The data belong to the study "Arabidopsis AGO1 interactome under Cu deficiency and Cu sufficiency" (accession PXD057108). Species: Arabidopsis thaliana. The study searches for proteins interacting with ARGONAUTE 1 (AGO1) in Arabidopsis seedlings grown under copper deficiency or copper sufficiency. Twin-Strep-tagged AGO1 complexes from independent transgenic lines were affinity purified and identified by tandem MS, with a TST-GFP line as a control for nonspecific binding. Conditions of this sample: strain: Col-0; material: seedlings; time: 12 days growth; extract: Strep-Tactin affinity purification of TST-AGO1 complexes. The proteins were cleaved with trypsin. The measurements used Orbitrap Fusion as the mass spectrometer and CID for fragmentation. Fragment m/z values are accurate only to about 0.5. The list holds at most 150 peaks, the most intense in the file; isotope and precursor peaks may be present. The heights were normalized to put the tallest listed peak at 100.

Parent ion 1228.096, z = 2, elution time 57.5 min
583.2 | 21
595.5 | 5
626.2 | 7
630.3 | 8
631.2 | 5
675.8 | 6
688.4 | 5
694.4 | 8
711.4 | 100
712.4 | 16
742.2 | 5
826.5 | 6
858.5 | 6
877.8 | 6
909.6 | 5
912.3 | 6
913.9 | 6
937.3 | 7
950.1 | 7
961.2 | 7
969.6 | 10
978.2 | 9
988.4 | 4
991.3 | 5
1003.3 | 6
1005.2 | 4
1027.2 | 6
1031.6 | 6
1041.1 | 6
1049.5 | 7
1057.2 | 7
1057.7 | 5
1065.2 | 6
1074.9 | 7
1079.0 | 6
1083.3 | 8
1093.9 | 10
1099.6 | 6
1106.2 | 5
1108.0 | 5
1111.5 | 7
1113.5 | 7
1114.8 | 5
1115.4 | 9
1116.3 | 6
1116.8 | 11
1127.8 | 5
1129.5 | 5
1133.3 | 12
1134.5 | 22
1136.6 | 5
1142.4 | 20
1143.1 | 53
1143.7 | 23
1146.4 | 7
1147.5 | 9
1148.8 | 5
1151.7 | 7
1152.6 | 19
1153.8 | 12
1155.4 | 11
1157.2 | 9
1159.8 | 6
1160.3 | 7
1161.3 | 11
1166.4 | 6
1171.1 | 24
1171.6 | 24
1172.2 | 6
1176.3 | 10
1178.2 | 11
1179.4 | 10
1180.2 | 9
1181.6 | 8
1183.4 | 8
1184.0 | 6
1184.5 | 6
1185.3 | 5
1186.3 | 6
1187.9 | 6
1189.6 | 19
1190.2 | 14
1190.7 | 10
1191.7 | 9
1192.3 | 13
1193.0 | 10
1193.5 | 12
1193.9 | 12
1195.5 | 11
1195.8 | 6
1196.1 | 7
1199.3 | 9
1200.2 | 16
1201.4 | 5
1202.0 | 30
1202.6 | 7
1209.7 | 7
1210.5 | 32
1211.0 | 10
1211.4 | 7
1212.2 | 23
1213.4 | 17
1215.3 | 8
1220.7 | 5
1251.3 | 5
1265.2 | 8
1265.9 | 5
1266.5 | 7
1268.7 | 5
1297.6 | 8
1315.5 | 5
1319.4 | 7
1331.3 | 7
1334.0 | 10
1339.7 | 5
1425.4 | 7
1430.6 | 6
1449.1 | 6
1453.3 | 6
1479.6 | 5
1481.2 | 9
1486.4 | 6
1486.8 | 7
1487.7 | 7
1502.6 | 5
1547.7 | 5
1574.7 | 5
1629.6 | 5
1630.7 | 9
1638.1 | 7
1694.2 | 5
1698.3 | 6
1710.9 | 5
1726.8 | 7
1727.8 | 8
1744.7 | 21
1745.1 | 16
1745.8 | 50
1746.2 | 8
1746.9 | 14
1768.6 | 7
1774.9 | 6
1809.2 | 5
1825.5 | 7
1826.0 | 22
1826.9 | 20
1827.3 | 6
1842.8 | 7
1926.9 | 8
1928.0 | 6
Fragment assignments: 711.4: y6+; 826.5: y7+; 1210.5: y10+; 1339.7: y11+; 1486.8: y12+; 1826.0: y15+; 1143.1: y19++; 1171.1: y20++; 630.3: b6+; 969.6: b9+; 1744.7: b15+; 694.4: y6-NH3+; 1193.5: y10-NH3+; 1710.9: y14-H2O+; 1099.6: b10-NH3+; 1726.8: b15-H2O+; 1727.8: b15-NH3+; 712.4: y6+ isotope; 1487.7: y12+ isotope; 1826.9: y15+ isotope
Possible identities: {"NGPPYTPLEFEQQQDPPELQK": "99%"}
PTMs: none; Elemental formula: C110H163N27O37; Calculated mass: 2454.1703 Da; Explained intensity: 25%; Cleavages seen: 8 of 20; Precursor neutral mass: 2454.177 Da; Residues whose order the peaks leave open: P3-T6, P7-E9, P16-K21